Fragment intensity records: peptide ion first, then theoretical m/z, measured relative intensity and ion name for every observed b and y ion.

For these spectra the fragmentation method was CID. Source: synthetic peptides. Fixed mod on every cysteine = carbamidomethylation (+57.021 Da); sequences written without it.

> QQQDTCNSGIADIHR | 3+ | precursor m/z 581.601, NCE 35
175.119 31 y1
213.135 41 y3++
257.124 41 b2
270.648 21 y4++
306.167 93 y5++
312.178 72 y2
362.709 41 y6++
385.183 21 b3
391.219 103 y7++
425.262 103 y3
434.735 134 y8++
491.757 103 y9++
500.210 31 b4
540.289 227 y4
571.772 999 y10++
601.258 21 b5
611.326 474 y5
622.296 412 y11++
679.810 649 y12++
724.410 72 y6
743.839 278 y13++
781.432 144 y7
784.842 185 b14++
807.868 10 y14++
868.464 62 y8
875.331 10 b7
962.363 10 b8
982.506 10 y9
1019.385 51 b9

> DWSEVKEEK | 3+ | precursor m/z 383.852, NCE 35
147.113 30 y1
267.150 10 y4++
276.155 50 y2
302.114 170 b2
316.684 150 y5++
405.198 10 y3
424.722 999 y7++
437.701 40 b7++
502.222 90 b8++
517.761 50 y8++
518.188 60 b4
533.293 10 y4
632.361 20 y5

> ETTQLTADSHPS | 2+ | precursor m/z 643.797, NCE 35
203.103 60 y2
231.098 10 b2
332.145 10 b3
340.162 70 y3
414.198 20 y8++
427.194 150 y4
460.204 40 b4
478.228 50 y9++
528.751 200 y10++
542.221 370 y5
573.288 190 b5
579.275 40 y11++
591.275 20 b11++
613.258 549 y6
674.336 50 b6
714.305 999 y7
745.373 60 b7
827.389 380 y8
860.400 50 b8
947.432 30 b9
955.448 60 y9
1056.496 60 y10
1084.491 70 b10

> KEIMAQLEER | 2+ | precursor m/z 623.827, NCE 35
175.119 10 y1
258.145 200 b2
287.157 20 b5++
304.162 350 y2
337.677 10 y5++
351.186 20 b6++
371.229 170 b3
433.204 140 y3
438.716 10 y7++
472.250 50 b8++
495.258 20 y8++
502.269 150 b4
536.771 20 b9++
546.288 220 y4
559.779 20 y9++
573.307 130 b5
674.347 310 y5
701.365 70 b6
745.384 779 y6
814.449 70 b7
876.424 889 y7
943.492 340 b8
989.508 999 y8
1072.534 90 b9
1118.551 819 y9

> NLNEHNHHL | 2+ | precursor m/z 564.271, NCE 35
228.134 80 b2
269.161 360 y2
342.177 80 b3
406.220 120 y3
450.707 400 y7++
471.220 120 b4
498.723 999 b8++
507.249 80 y8++
520.263 240 y4
608.279 160 b5
657.322 240 y5
722.322 80 b6
786.364 120 y6
859.381 240 b7
900.407 320 y7